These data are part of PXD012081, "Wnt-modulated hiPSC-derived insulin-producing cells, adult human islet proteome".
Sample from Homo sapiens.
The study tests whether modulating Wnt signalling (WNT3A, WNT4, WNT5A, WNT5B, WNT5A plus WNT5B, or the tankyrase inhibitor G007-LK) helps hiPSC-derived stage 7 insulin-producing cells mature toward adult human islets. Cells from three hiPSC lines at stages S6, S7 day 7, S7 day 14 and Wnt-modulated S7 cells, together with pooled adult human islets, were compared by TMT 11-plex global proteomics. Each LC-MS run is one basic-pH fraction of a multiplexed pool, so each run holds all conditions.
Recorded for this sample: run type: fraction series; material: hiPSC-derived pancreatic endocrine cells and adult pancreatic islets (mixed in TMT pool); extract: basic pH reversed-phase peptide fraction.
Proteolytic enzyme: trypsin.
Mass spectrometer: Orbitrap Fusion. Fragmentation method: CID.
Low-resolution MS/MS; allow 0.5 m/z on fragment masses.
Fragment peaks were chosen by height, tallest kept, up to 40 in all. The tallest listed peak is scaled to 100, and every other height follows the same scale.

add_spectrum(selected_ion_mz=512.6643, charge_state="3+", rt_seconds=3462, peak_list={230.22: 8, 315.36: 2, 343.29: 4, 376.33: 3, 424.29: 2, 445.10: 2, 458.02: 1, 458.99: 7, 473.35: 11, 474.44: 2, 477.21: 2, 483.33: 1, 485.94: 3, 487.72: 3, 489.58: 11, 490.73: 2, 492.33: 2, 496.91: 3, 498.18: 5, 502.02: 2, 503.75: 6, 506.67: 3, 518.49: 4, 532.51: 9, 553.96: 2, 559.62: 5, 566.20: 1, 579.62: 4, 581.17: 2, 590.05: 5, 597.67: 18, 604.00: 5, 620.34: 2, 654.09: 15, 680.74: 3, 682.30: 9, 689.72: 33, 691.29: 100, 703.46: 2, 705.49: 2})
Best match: (+229.16)-LSQ(+0.98)K(+229.16)FPK(+229.16)
Confidence: 98%
Modified residues: a TMT 6/10/11-plex tag on the N-terminus, deamidation on Q3, a TMT 6/10/11-plex tag on K4 and a TMT 6/10/11-plex tag on K7
Precursor error: +1.2 ppm
Backbone bonds with an ion: 6 of 6
Measured neutral mass: 1534.971 Da
Residues the ladder does not order: none
Fragment ions: 597.67 (y6^2+); 473.35 (y2); 489.58 (y4^2+); 532.51 (b5^2+); 458.99 (b4^2+); 343.29 (b1); 376.33 (y1); 620.34 (y3); 553.96 (y5^2+); 315.36 (a1); 474.44 (y2 M+1)